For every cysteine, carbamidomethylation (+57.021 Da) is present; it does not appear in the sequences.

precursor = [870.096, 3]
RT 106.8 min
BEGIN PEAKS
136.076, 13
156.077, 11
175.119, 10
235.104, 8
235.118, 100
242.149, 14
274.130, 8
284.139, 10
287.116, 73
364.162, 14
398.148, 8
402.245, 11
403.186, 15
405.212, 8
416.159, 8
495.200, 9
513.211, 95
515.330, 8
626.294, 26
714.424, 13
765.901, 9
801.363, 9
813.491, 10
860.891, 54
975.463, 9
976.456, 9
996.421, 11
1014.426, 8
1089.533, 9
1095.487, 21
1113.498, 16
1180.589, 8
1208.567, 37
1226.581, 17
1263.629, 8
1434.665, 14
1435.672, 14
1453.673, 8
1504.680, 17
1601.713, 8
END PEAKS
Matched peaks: 175.12 -> y1 | 402.25 -> y3 | 515.33 -> y4 | 714.42 -> y6 | 813.49 -> y7 | 1263.63 -> y11 | 765.90 -> y14²⁺ | 242.15 -> b3 | 405.21 -> b4 | 136.08 -> imm(Y)
Proposed sequence: GAIYLAEEACPGISDTM[Oxidation]VAQLVQR
Chance of being right: 90%
Modifications: oxidation on M17; Formula: C111H182N30O38S2; Monoisotopic mass: 2607.2673 Da; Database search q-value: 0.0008; Organism: Homo sapiens; Observed mass: 2607.266 Da; Order not shown by the fragments: G1-I3, L5-C10, P11-I13, S14-M17, A19-Q20, V22-Q23

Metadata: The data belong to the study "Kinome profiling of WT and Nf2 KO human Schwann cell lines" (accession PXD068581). The sample was prepared from Homo sapiens. Protein cleavage by trypsin. Instrument: Q Exactive HF, HCD.